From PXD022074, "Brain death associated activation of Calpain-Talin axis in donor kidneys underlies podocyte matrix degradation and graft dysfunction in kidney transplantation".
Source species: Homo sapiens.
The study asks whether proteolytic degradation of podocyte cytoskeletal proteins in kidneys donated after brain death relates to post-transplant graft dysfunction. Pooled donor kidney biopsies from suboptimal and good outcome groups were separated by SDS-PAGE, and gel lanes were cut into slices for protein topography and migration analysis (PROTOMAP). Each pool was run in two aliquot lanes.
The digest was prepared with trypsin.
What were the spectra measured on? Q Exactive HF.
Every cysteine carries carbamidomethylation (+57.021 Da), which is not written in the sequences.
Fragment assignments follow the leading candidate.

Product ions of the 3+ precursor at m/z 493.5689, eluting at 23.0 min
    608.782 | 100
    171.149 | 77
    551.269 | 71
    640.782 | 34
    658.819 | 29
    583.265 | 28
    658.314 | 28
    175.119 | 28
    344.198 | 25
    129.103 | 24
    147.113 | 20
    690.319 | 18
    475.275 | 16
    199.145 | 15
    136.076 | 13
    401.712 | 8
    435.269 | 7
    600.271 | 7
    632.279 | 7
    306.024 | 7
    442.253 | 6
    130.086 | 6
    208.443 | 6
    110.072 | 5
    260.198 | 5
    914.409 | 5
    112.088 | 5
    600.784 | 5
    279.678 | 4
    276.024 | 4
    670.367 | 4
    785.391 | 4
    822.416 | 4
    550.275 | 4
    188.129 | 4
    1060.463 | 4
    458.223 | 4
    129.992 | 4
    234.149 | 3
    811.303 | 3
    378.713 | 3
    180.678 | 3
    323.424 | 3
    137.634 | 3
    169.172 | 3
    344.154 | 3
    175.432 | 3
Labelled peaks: [(112.09, "imm(R-NH3)"), (171.15, "a2"), (175.12, "y1"), (199.15, "b2"), (279.68, "y4++"), (344.20, "y5++"), (401.71, "y6++"), (442.25, "y3-NH3"), (551.27, "y9-CH4SO++"), (583.27, "y9++"), (608.78, "y10-CH4SO++"), (640.78, "y10++"), (658.31, "y11-CH4SO++"), (658.82, "y11-CH4SO++ 13C"), (670.37, "y5-NH3"), (690.32, "y11++"), (785.39, "y6-NH3")]
ID: VVDSM[Oxidation]EDEVQRR 99%
Modifications: oxidation on M5
Explained intensity: 72%
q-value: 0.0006
Measured neutral mass: 1477.685 Da
Order not shown by the fragments: S4-E6, V9-R11